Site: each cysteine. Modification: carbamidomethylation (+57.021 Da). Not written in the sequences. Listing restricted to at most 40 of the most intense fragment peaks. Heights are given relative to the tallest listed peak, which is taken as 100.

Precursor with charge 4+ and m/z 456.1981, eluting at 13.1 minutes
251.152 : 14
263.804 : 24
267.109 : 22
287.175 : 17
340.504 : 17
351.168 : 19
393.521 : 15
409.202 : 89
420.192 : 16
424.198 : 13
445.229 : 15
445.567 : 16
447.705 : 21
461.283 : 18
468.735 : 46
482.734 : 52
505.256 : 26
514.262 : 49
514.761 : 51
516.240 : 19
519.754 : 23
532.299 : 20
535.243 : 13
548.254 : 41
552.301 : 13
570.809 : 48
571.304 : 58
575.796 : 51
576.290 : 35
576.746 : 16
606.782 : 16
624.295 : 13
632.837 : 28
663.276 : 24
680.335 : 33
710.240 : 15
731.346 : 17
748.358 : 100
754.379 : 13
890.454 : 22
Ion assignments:
267.109	b2
351.168	y3
409.202	b7++
482.734	b8++
516.240	y5-CH4SO
548.254	b9++
663.276	y6-CH4SO
680.335	b6
710.240	y6-NH3
Putative peptide: HELKGDHFMM(ox)NDGM(ox)K, 85%
Modifications: oxidation on M10 and oxidation on M14; Theoretical neutral mass: 1820.7644 Da; Precursor error: -0.6 ppm; Share of listed intensity explained: 27%; Bond coverage: 6 of 14; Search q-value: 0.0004

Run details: Sampled organism(s): Flavobacterium sp. F52. Experimental condition: material: whole cells; medium: minimal A medium with glucose. Digestion: trypsin. Acquired on Orbitrap Fusion.